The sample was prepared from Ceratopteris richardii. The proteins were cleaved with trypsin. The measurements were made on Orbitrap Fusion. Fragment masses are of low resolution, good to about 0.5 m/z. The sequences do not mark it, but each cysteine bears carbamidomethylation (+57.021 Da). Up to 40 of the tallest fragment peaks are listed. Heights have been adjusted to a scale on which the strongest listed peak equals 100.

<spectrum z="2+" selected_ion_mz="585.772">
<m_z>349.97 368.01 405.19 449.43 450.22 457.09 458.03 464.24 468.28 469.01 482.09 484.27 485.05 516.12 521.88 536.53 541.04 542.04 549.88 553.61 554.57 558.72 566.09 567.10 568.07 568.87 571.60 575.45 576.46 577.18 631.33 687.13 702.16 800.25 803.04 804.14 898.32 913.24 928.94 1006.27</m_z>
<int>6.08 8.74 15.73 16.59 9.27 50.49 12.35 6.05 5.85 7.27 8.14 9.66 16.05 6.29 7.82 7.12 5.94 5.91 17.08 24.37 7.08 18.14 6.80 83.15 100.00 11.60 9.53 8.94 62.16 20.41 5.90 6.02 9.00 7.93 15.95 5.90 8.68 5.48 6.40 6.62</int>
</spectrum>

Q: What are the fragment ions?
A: 368.01 is y3, 469.01 is y4, 687.13 is y6, 484.27 is b4, 631.33 is b5, 702.16 is b6, 349.97 is y3-H2O, 576.46 is precursor-H2O^2

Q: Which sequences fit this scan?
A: KLLEM[Oxidation]ATSDM[Oxidation]
ID confidence: very high

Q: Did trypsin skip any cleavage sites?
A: After K1; 1 in total.

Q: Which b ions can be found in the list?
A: b4, b5 and b6.

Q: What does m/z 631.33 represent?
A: m/z 631.33 = b5; the first 5 residues (KLLEM), charge 1+.